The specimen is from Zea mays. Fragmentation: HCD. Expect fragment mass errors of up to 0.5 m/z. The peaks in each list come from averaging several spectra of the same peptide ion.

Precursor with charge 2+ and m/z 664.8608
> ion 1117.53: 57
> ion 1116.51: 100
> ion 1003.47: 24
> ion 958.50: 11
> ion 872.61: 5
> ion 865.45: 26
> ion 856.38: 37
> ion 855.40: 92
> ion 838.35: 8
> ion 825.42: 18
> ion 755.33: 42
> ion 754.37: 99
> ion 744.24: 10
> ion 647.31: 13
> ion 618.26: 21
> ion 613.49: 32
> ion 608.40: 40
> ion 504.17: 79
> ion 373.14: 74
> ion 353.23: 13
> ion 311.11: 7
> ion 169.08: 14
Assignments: 373.14 [y3]; 504.17 [y4]; 608.40 [y10²⁺]; 754.37 [y6]; 755.33 [y6 M+1]; 825.42 [b7]; 838.35 [y7-NH3]; 855.40 [y7]; 856.38 [y7 M+1]; 1116.51 [y9]; 1117.53 [y9 M+1]
Proposed peptide: LVNFTHLMPTR (very high)
PTMs: none
Formula: C60H97N17O15S
Theoretical neutral mass: 1327.7071 Da
Matched intensity: 78%
Cleavages seen: 6 of 10
Stretches of unproven order: N3-F4, H6-L7, P9-R11